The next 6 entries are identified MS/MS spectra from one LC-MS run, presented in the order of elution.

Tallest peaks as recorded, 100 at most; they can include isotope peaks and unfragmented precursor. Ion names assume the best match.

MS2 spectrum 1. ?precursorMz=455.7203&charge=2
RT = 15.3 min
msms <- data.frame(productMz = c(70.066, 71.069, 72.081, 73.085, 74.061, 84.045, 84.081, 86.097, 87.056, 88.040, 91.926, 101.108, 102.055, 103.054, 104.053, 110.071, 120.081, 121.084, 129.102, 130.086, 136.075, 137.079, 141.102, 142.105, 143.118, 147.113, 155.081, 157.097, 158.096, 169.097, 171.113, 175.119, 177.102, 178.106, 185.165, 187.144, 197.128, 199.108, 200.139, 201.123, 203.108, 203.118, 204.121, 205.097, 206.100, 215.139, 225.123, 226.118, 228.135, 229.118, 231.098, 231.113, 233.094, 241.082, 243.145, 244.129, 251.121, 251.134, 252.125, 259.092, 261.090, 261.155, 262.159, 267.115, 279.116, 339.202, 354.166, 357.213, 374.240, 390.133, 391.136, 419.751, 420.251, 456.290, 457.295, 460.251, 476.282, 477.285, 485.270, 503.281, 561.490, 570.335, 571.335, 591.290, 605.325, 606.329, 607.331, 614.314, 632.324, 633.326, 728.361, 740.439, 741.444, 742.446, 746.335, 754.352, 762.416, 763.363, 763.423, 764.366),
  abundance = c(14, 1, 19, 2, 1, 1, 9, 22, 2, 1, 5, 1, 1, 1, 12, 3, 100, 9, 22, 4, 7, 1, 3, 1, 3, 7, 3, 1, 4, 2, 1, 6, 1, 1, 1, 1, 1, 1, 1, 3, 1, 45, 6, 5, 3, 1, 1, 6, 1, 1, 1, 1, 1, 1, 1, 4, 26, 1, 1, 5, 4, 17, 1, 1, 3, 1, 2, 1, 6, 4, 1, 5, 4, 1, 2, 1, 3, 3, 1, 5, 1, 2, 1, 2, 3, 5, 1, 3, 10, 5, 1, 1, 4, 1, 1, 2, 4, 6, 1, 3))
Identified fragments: 147.113 y1, 261.155 y2, 374.240 y3, 503.281 y4, 632.324 y5, 763.363 y6, 279.116 b2, 129.102 y1-18, 130.086 y1-17, 243.145 y2-18, 244.129 y2-17, 357.213 y3-17, 485.270 y4-18, 614.314 y5-18, 746.335 y6-17, 251.121 a2, 200.139 int(LN-28), 228.135 int(LN), 231.098 int(EE-28), 233.094 int(ME-28), 241.082 int(EE-18), 259.092 int(EE), 261.090 int(ME), 390.133 int(MEE), 84.045 imm(E-18), 84.081 imm(K-17), 86.097 imm(L/I), 87.056 imm(N), 101.108 imm(K), 102.055 imm(E), 104.053 imm(M), 120.081 imm(F), 121.084 imm(F) 13C, 252.125 a2 13C, 262.159 y2 13C, 391.136 int(MEE) 13C, 633.326 y5 13C, 764.366 y6 13C
ID: FMEELNK (99%)
Explained intensity: 59% | Source protein: Protein-export membrane protein SecD (secD, B5Y8Y2) | Measured neutral mass: 909.426 Da

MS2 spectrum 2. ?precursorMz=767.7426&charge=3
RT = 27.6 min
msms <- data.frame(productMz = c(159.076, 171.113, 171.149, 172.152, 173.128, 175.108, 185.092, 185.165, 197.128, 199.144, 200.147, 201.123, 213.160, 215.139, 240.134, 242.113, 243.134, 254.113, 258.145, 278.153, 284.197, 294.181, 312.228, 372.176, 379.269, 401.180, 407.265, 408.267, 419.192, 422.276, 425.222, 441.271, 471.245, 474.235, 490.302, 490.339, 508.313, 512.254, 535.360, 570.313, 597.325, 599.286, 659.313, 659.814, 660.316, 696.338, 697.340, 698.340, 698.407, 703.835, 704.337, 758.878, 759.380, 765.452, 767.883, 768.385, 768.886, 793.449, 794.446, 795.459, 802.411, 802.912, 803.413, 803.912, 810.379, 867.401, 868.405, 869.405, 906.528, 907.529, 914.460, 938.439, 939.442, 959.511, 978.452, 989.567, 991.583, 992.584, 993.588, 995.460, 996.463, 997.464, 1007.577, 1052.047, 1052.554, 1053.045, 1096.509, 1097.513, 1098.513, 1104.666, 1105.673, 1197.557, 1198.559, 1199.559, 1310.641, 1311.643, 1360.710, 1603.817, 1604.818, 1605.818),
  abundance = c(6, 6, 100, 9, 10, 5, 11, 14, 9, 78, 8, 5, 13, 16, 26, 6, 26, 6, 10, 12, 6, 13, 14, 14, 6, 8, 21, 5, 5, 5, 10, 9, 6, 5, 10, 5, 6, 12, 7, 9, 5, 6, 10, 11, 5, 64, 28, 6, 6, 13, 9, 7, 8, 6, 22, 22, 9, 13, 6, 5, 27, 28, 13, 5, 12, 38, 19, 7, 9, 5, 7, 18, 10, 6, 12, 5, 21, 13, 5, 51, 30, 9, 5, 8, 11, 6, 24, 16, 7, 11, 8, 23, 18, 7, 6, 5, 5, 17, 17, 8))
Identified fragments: 278.153 y2, 425.222 y3, 512.254 y4, 599.286 y5, 696.338 y6, 810.379 y7, 867.401 y8, 938.439 y9, 995.460 y10, 1096.509 y11, 1197.557 y12, 1310.641 y13, 1603.817 y16, 802.411 y16^2, 1052.047 y20^2, 199.144 b2, 312.228 b3, 441.271 b4, 570.313 b5, 698.407 b6, 795.459 b7, 991.583 b9, 1104.666 b10, 171.149 a2, 159.076 int(TG), 185.092 int(PS), 185.165 int(VL-28), 197.128 int(PV), 213.160 int(VL), 215.139 int(IT), 240.134 int(EK-18), 243.134 int(LE), 258.145 int(EK), 294.181 int(PPV), 372.176 int(LEE), 407.265 int(PPVI), 419.192 int(PSSF), 422.276 int(KPPV), 471.245 int(VLEE), 508.313 int(PPVIT), 172.152 a2 13C, 200.147 b2 13C, 408.267 int(PPVI) 13C, 697.340 y6 13C, 698.340 y6 13C2, 802.912 y16^2 13C, 803.413 y16^2 13C2, 803.912 y16^2 13C3, 868.405 y8 13C, 869.405 y8 13C2, 939.442 y9 13C, 992.584 b9 13C, 993.588 b9 13C2, 996.463 y10 13C, 997.464 y10 13C2, 1052.554 y20^2 13C, 1097.513 y11 13C, 1098.513 y11 13C2, 1105.673 b10 13C, 1198.559 y12 13C, 1199.559 y12 13C2, 1311.643 y13 13C, 1604.818 y16 13C, 1605.818 y16 13C2
ID: VVLEEKPPVITTGAGNPSSFMK (99%)
Explained intensity: 79% | Source protein: Enoyl-(Acyl-carrier-protein) reductase II (COPRO5265_0249, B5Y770) | Measured neutral mass: 2300.206 Da

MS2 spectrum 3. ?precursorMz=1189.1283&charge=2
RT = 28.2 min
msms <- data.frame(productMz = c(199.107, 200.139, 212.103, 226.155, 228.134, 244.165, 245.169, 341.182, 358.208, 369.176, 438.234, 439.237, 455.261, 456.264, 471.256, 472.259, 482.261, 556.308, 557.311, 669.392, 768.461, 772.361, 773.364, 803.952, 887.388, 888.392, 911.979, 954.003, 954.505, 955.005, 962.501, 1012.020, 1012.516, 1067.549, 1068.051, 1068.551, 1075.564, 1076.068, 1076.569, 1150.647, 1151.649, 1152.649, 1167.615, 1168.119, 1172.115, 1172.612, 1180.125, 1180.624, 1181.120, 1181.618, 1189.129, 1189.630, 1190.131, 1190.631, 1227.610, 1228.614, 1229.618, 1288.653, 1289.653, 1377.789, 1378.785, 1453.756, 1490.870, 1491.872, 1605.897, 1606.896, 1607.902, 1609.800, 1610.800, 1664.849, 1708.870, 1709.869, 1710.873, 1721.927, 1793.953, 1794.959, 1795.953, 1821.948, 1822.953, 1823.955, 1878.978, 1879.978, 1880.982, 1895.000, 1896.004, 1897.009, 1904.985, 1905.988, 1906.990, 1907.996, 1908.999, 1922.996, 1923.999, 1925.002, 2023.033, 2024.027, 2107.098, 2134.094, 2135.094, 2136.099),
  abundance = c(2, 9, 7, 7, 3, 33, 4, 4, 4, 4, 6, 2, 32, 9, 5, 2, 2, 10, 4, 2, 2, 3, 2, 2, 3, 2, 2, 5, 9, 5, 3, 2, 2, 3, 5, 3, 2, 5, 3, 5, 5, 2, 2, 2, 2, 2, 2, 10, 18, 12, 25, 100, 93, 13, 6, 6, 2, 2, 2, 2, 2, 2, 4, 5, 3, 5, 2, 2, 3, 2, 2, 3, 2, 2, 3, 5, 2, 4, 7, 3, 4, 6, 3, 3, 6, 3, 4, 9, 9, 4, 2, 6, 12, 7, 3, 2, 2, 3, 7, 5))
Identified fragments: 244.165 y2, 358.208 y3, 455.261 y4, 556.308 y5, 669.392 y6, 768.461 y7, 1150.647 y11, 1377.789 y13, 1490.870 y14, 1605.897 y15, 954.003 y17^2, 1075.564 y19^2, 228.134 b2, 471.256 b4, 772.361 b6, 887.388 b7, 1227.610 b10, 1609.800 b14, 1708.870 b15, 1821.948 b16, 1922.996 b17, 2134.094 b19, 1067.549 b19^2, 226.155 y2-18, 341.182 y3-17, 438.234 y4-17, 1904.985 b17-18, 200.139 a2, 1793.953 a16, 1895.000 a17, 1180.125 precursor-18^2, 1180.624 precursor-17^2, 1189.129 precursor^2, 199.107 int(TP), 212.103 int(PN), 482.261 int(PGVEV), 245.169 y2 13C, 439.237 y4-17 13C, 456.264 y4 13C, 472.259 b4 13C, 557.311 y5 13C, 773.364 b6 13C, 888.392 b7 13C, 954.505 y17^2 13C, 955.005 y17^2 13C2, 1068.051 b19^2 13C, 1068.551 b19^2 13C2, 1151.649 y11 13C, 1152.649 y11 13C2, 1181.120 precursor-17^2 13C, 1181.618 precursor-17^2 13C2, 1228.614 b10 13C, 1229.618 b10 13C2, 1378.785 y13 13C, 1491.872 y14 13C, 1606.896 y15 13C, 1607.902 y15 13C2, 1610.800 b14 13C, 1709.869 b15 13C, 1710.873 b15 13C2, 1794.959 a16 13C, 1795.953 a16 13C2, 1822.953 b16 13C, 1823.955 b16 13C2, 1896.004 a17 13C, 1897.009 a17 13C2, 1905.988 b17-18 13C, 1906.990 b17-18 13C2, 1907.996 b17-18 13C3, 1923.999 b17 13C, 1925.002 b17 13C2, 2135.094 b19 13C, 2136.099 b19 13C2
ID: NIKDWDDLARPGVEVITPNPK (99%)
Explained intensity: 61% | Source protein: Sulfate ABC transporter, periplasmic sulfate-binding protein (Cthe_2531, A3DIF4) | Measured neutral mass: 2376.242 Da

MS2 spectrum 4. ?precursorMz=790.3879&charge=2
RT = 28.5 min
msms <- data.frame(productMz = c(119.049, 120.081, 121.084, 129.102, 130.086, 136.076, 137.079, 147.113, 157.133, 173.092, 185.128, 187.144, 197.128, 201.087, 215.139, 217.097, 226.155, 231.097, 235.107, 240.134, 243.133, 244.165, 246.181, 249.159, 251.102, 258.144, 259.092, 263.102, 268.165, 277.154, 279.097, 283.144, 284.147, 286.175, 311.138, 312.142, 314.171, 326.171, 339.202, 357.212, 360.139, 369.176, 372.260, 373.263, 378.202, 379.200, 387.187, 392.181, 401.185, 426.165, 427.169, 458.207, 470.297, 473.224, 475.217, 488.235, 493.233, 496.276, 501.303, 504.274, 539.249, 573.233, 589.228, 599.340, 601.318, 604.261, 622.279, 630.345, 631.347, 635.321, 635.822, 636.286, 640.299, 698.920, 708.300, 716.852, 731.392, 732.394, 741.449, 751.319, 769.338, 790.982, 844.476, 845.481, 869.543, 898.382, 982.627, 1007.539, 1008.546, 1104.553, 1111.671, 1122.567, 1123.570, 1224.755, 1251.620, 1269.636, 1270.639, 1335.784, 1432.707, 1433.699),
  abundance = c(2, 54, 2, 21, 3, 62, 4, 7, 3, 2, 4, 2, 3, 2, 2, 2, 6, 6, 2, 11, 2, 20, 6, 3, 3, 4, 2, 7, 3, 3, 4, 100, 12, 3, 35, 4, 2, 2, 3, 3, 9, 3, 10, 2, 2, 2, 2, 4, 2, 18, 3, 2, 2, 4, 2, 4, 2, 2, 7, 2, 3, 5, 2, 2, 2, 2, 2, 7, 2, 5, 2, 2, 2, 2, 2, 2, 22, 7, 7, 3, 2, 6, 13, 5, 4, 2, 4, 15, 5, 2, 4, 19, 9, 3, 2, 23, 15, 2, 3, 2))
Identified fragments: 147.113 y1, 244.165 y2, 372.260 y3, 501.303 y4, 630.345 y5, 731.392 y6, 844.476 y7, 1007.539 y8, 504.274 y8^2, 1122.567 y9, 1269.636 y10, 635.321 y10^2, 1432.707 y11, 716.852 y11^2, 311.138 b2, 458.207 b3, 573.233 b4, 129.102 y1-18, 130.086 y1-17, 226.155 y2-18, 1104.553 y9-18, 1251.620 y10-18, 283.144 a2, 187.144 int(LT-28), 197.128 int(LT-18), 215.139 int(LT), 231.097 int(TE), 235.107 int(FD-28), 240.134 int(EK-18), 249.159 int(YL-28), 251.102 int(DY-28), 258.144 int(EK), 259.092 int(EE), 263.102 int(FD), 277.154 int(YL), 279.097 int(DY), 360.139 int(TEE), 369.176 int(EEK-18), 378.202 int(YLT), 387.187 int(EEK), 392.181 int(DYL), 426.165 int(YFD), 473.224 int(LTEE), 488.235 int(TEEK), 539.249 int(FDYL), 589.228 int(YFDY), 120.081 imm(F), 136.076 imm(Y), 121.084 imm(F) 13C, 137.079 imm(Y) 13C, 284.147 a2 13C, 312.142 b2 13C, 373.263 y3 13C, 427.169 int(YFD) 13C, 631.347 y5 13C, 635.822 y10^2 13C, 732.394 y6 13C, 845.481 y7 13C, 1008.546 y8 13C, 1123.570 y9 13C, 1270.639 y10 13C, 1433.699 y11 13C
ID: FYFDYLTEEKPK (99%)
Explained intensity: 86% | Source protein: Type IV pilus assembly PilZ (Cthe_2893, A3DJG2) | Measured neutral mass: 1578.761 Da

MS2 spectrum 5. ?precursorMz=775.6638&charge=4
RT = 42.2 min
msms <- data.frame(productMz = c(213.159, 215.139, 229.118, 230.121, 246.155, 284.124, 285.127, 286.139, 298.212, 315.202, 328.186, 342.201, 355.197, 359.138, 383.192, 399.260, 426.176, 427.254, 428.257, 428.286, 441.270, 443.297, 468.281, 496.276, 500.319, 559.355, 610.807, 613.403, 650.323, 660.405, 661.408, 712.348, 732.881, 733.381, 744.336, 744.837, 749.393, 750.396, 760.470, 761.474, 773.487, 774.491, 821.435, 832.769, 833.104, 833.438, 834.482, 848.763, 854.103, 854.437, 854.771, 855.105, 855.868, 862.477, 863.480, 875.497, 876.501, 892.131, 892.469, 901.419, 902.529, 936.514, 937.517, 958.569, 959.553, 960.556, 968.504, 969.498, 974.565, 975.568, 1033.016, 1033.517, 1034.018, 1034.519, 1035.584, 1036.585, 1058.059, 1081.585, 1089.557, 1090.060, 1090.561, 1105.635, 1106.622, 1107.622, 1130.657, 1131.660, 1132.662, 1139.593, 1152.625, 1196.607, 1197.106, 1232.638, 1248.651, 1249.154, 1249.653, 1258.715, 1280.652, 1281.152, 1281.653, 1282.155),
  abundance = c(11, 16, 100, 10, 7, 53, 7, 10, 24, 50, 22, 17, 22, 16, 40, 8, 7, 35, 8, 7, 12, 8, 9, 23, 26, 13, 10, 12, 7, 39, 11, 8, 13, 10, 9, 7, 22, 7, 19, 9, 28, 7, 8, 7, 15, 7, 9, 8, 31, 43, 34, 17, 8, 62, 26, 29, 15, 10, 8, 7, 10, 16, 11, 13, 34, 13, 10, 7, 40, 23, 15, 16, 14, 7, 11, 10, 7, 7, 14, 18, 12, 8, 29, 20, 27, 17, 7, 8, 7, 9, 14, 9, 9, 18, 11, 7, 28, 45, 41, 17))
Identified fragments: 315.202 y3, 443.297 y4, 500.319 y5, 613.403 y6, 760.470 y7, 875.497 y8, 974.565 y9, 1130.657 y11, 1258.715 y12, 1033.016 y19^2, 1089.557 y20^2, 1196.607 y22^2, 1280.652 y24^2, 854.103 y24^3, 298.212 b3, 427.254 b4, 1248.651 y24-64^2, 399.260 a4, 284.124 int(PAD), 286.139 int(ADV), 328.186 int(VVE), 342.201 int(VEI), 383.192 int(PADV), 441.270 int(VVEI), 496.276 int(PADVL), 285.127 int(PAD) 13C, 428.257 b4 13C, 761.474 y7 13C, 854.437 y24^3 13C, 854.771 y24^3 13C2, 855.105 y24^3 13C3, 876.501 y8 13C, 975.568 y9 13C, 1033.517 y19^2 13C, 1034.018 y19^2 13C2, 1034.519 y19^2 13C3, 1090.060 y20^2 13C, 1090.561 y20^2 13C2, 1131.660 y11 13C, 1132.662 y11 13C2, 1197.106 y22^2 13C, 1249.154 y24-64^2 13C, 1249.653 y24-64^2 13C2, 1281.152 y24^2 13C, 1281.653 y24^2 13C2, 1282.155 y24^2 13C3
ID: VVVEIPADVLSEKEM[Oxidation]DAQGVVDFLGKPAK (99%)
Explained intensity: 55% | Source protein: Protein-export membrane protein SecD (secD, B5Y8Y2) | Measured neutral mass: 3098.626 Da

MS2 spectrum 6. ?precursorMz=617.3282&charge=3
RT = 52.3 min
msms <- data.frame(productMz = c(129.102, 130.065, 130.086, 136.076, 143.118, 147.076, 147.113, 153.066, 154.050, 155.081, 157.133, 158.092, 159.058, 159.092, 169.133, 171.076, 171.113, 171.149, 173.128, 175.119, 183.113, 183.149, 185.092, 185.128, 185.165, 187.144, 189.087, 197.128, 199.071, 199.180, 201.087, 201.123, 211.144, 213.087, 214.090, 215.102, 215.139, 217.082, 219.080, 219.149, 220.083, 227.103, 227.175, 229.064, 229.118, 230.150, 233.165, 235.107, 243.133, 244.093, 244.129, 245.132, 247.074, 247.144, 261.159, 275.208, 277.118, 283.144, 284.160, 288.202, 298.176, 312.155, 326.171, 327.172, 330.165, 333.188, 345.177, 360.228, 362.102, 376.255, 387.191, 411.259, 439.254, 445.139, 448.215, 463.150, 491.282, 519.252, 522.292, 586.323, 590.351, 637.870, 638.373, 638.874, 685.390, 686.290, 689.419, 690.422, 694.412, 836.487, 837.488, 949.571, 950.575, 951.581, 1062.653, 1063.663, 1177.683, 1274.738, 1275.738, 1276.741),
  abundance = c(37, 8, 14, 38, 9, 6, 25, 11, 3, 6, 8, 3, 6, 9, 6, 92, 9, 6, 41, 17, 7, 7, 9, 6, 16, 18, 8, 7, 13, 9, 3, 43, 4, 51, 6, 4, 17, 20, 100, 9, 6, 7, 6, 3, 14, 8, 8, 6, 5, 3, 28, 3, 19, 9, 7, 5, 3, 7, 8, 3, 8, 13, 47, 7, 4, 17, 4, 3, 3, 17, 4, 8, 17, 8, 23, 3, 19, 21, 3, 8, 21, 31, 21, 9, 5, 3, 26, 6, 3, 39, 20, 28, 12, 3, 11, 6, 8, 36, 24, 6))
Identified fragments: 147.113 y1, 275.208 y2, 376.255 y3, 491.282 y4, 590.351 y5, 689.419 y6, 836.487 y7, 949.571 y8, 1062.653 y9, 1177.683 y10, 1274.738 y11, 637.870 y11^2, 694.412 y12^2, 247.074 b2, 362.102 b3, 463.150 b4, 129.102 y1-18, 130.086 y1-17, 229.064 b2-18, 445.139 b4-18, 219.080 a2, 312.155 int(DTL-18), 326.171 int(LPD), 330.165 int(DTL), 345.177 int(DTK), 360.228 int(LFV), 439.254 int(LPDI), 586.323 int(PDILF), 685.390 int(PDILFV), 220.083 a2 13C, 327.172 int(LPD) 13C, 638.373 y11^2 13C, 638.874 y11^2 13C2, 690.422 y6 13C, 837.488 y7 13C, 950.575 y8 13C, 951.581 y8 13C2, 1063.663 y9 13C, 1275.738 y11 13C, 1276.741 y11 13C2
ID: DMDTLPDILFVVDTKK (99%)
Explained intensity: 48% | Source protein: Small ribosomal subunit protein uS2 (rpsB, B5Y8I9) | Measured neutral mass: 1848.963 Da

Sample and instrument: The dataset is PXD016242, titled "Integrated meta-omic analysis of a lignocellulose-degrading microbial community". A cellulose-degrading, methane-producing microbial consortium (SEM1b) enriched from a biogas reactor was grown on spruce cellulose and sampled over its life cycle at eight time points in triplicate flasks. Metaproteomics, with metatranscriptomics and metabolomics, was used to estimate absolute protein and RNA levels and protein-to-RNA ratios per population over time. Experimental condition: organism: SEM1b microbial consortium (Ruminiclostridium thermocellum, Coprothermobacter proteolyticus, Methanothermobacter thermautotrophicus and others); material: cells from culture; medium: spruce cellulose medium; time: 13 h. The proteins were cleaved with trypsin. These are HCD spectra acquired on Q Exactive.